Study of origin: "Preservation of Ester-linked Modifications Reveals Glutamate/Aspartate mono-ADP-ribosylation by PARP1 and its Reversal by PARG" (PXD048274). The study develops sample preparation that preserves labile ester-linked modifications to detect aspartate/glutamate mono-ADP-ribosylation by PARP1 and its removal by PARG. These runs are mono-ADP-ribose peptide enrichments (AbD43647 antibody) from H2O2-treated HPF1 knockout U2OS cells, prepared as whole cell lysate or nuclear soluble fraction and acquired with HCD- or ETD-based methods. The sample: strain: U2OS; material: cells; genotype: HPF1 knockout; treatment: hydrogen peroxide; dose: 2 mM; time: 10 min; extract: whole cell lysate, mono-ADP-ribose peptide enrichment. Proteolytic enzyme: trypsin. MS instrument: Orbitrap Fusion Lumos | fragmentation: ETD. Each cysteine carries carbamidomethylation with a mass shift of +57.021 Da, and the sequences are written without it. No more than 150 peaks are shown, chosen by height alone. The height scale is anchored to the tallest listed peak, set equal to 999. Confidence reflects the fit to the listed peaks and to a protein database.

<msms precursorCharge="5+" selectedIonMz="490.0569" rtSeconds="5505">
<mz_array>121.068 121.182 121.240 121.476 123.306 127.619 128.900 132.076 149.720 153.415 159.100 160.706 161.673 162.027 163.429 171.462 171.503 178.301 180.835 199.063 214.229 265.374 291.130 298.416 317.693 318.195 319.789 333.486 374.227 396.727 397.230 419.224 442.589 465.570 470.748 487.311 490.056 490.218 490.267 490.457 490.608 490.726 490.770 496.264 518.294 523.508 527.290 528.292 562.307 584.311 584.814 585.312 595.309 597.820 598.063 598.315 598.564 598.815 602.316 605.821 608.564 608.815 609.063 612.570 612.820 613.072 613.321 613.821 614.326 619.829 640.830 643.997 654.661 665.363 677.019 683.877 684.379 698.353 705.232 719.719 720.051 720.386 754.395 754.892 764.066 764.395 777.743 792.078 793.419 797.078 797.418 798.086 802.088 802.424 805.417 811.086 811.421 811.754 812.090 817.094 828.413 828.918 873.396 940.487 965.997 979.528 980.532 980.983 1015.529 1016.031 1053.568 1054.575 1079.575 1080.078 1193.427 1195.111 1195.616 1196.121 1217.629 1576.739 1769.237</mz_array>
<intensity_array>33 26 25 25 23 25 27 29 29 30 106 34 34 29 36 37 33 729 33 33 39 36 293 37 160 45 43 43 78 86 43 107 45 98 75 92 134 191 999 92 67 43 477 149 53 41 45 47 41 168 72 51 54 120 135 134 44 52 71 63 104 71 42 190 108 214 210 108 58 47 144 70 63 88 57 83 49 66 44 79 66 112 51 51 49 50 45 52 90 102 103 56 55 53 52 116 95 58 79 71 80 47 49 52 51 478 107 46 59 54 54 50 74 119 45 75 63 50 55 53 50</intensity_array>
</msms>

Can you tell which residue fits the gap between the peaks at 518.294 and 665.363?
Subtraction gives 147.069, which matches the residue mass of phenylalanine (F) (147.068).

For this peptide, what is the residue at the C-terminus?
Arginine [R].

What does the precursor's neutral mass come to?
Result 2445.248 Da; calc: (m/z − 1.00728) × 5.

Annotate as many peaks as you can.
159.100 is z1, 374.227 is z3, 487.311 is z4, 317.693 is z5(2+), 396.727 is z7(2+), 640.830 is z11(2+), 465.570 is z12(3+), 754.395 is z13(2+), 643.997 is z16(3+), 677.019 is z17(3+), 719.719 is z18(3+), 291.130 is c3, 419.224 is c4, 518.294 is c5, 665.363 is c6, 793.419 is c7, 940.487 is c8, 470.748 is c8(2+), 1053.568 is c9, 527.290 is c9(2+), 584.311 is c10(2+), 619.829 is c11(2+), 683.877 is c12(2+), 828.413 is c14(2+), 980.983 is c17(2+), 490.056 is precursor(5+), 318.195 is z5(2+) 13C, 397.230 is z7(2+) 13C, 584.814 is c10(2+) 13C, 585.312 is c10(2+) 13C2, 684.379 is c12(2+) 13C, 720.051 is z18(3+) 13C, 720.386 is z18(3+) 13C2, 754.892 is z13(2+) 13C, 828.918 is c14(2+) 13C, 1054.575 is c9 13C

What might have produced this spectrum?
  TDGKVFQFLNAKCESAFLSKR: 0.99

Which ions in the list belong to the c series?
c3, c4, c5, c6, c7, c8, c9, c10, c11, c12, c14 and c17.

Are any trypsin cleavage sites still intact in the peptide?
3 altogether: after K4, K12 and K20.

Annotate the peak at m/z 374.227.
What appears at m/z 374.227 is z3, namely the last 3 residues (SKR), charge 1+.